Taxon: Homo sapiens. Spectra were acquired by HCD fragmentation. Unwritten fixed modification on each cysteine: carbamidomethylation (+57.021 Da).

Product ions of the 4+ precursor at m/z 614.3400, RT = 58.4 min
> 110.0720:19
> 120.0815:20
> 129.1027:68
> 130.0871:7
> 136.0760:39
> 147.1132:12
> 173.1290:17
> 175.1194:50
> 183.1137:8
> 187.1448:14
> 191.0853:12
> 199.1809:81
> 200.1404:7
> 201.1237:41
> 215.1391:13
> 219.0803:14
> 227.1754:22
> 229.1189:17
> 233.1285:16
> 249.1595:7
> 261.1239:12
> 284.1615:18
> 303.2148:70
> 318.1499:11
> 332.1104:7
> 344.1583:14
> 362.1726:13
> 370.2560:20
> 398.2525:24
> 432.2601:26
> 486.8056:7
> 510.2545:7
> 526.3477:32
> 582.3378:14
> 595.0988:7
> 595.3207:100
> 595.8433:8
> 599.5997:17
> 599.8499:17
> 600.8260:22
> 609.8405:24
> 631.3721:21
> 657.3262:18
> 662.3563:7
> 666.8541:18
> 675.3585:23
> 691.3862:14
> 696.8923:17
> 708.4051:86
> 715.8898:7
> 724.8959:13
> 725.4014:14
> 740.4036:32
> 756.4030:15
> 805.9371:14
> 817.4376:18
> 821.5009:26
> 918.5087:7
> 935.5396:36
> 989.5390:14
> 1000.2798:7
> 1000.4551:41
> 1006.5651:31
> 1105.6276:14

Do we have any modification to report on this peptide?
No reportable modification.

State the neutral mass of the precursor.
Multiplying (m/z − 1.00728) by 4 gives a neutral mass of 2453.331 Da.

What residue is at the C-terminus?
Arginine [R].

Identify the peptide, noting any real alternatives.
1. RQIKPYTLMSMVANLLYEKR (near certain, 99%)

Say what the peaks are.
Y immonium	136.0760
y1	175.1194
TL-CO internal	187.1448
MS-CO internal	191.0853
LL-CO internal	199.1809
TL internal	215.1391
MS internal	219.0803
LL internal	227.1754
PY-CO internal	233.1285
PY internal	261.1239
y2	303.2148
SMV internal	318.1499
PYT internal	362.1726
a3	370.2560
b3	398.2525
y3	432.2601
b4	526.3477
y4	595.3207
b10-H2O^2	600.8260
b10^2	609.8405
y11^2	662.3563
b11-NH3^2	666.8541
b11^2	675.3585
y5-NH3	691.3862
y5	708.4051
b12-H2O^2	715.8898
b12^2	724.8959
b12^2 13C	725.4014
b14^2	817.4376
y6	821.5009
y7-NH3	918.5087
y7	935.5396
y8-NH3	989.5390
y8	1006.5651
y9	1105.6276

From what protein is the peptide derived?
Proteasome subunit beta type-3 (PSMB3, P49720), residues 80 to 99.